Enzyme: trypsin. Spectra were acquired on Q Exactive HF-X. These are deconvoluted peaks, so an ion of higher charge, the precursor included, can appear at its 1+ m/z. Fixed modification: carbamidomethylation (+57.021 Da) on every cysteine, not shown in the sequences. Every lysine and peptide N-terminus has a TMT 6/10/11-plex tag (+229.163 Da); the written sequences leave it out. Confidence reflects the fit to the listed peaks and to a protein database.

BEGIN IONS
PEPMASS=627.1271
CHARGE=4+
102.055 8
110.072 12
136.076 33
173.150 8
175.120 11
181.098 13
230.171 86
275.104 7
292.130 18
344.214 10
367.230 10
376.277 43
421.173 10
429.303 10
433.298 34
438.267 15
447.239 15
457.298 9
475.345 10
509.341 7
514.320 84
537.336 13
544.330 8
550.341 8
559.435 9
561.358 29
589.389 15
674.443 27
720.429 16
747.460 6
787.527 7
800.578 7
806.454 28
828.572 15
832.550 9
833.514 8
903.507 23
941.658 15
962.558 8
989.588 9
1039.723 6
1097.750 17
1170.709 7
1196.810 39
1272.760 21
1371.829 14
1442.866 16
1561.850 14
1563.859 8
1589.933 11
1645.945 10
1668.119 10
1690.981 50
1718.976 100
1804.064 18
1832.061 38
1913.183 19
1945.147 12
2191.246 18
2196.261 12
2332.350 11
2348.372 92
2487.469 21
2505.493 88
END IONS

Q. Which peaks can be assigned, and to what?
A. y1 (376.277), y2 (433.298), y3 (561.358), y4 (674.443), y5 (787.527), y10 (1645.945), b2 (747.460), b4 (989.588), b7 (1589.933), b8 (1718.976), b9 (1832.061), b10 (1945.147), y3-NH3 (544.330), a1 (559.435), a3 (832.550), a8 (1690.981), a9 (1804.064), prec (2505.493), imm E (102.055), cleaved tag (230.171)

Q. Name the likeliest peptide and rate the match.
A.
  KCLEEKNEILQGK (prob. 99%)

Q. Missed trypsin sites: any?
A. Yes, 2: after K1 and K6.

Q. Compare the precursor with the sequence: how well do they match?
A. Calculation gives m/z 627.1275, hence an error of -0.6 ppm.

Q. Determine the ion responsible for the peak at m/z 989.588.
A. m/z: 989.588 | Ion: b4 | Description: the first 4 residues (KCLE), charge 1+

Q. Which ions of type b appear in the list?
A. b2, b4, b7, b8, b9 and b10.